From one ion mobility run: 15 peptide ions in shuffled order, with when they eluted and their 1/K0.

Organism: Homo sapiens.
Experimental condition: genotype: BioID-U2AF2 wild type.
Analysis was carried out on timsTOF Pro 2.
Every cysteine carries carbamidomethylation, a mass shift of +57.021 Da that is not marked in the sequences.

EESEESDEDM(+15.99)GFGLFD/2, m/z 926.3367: 83.5 min, 1/K0 1.102
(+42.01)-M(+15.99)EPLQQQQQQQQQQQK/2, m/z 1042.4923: 36.5 min, 1/K0 1.163
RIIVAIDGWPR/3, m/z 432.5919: 67.1 min, 1/K0 0.782
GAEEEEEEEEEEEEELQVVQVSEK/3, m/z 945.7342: 71.7 min, 1/K0 1.172
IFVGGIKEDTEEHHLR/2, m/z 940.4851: 42.7 min, 1/K0 1.239
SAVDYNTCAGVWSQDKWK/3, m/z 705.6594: 60.4 min, 1/K0 0.964
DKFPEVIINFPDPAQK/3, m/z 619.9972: 82.7 min, 1/K0 0.926
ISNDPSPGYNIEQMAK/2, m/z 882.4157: 58.7 min, 1/K0 1.113
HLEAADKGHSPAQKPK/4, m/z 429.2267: 21.9 min, 1/K0 0.793
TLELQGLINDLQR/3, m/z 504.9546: 87.5 min, 1/K0 0.825
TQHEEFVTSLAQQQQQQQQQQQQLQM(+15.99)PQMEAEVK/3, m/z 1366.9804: 63.0 min, 1/K0 1.213
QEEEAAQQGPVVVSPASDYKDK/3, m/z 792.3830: 46.8 min, 1/K0 1.063
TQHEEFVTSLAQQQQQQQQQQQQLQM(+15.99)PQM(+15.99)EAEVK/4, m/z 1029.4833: 58.3 min, 1/K0 0.978
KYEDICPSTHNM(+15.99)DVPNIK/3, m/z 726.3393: 45.4 min, 1/K0 0.928
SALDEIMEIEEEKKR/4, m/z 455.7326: 66.4 min, 1/K0 0.765